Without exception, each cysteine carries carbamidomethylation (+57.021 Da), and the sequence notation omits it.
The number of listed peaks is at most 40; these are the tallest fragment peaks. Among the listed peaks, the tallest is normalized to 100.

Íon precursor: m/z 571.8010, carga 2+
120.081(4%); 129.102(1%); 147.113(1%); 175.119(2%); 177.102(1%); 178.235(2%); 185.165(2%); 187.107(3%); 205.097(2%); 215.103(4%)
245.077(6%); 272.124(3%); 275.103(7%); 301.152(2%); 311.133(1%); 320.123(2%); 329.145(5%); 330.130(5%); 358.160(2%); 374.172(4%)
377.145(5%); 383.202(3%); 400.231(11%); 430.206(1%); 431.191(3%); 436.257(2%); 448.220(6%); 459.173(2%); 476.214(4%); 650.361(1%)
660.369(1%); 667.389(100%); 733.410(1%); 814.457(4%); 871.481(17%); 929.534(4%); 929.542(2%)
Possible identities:
1) GDVGFPGLPGAR (0.90)
PTMs: none; Calculated monoisotopic mass: 1141.5880 Da; Precursor mass error: -0.5 ppm; Share of listed intensity explained: 76%; Protein match: Collagen alpha-1(IV) chain (LOC113501211, A0A7E5WD26); Protein positions: 1020-1031; Taxon: Trichoplusia ni; Neutral mass: 1141.587 Da; Residues whose order the peaks leave open: G1-V3, P6-L8, P9-A11
Labelled peaks: 120.081 F immonium, 175.119 y1+, 177.102 GF-CO internal, 187.107 DV-CO internal, 205.097 GF internal, 215.103 DV internal, 272.124 b3+, 301.152 a4+, 311.133 b4-H2O+, 329.145 b4+, 383.202 y4-NH3+, 400.231 y4+, 448.220 a5+, 476.214 b5+, 650.361 y7-NH3+, 667.389 y7+, 814.457 y8+, 871.481 y9+

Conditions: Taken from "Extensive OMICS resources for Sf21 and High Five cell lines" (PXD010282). Organisms in this study: Spodoptera frugiperda and Trichoplusia ni. Experimental condition: strain: High Five; material: cells; extract: tryptic peptides, high pH reversed-phase prefractionated; method: MaxQuant Andromeda peak list, HCD FTMS. The peptides come from proteins digested with trypsin. These are deconvoluted peaks, so an ion of higher charge, the precursor included, can appear at its 1+ m/z.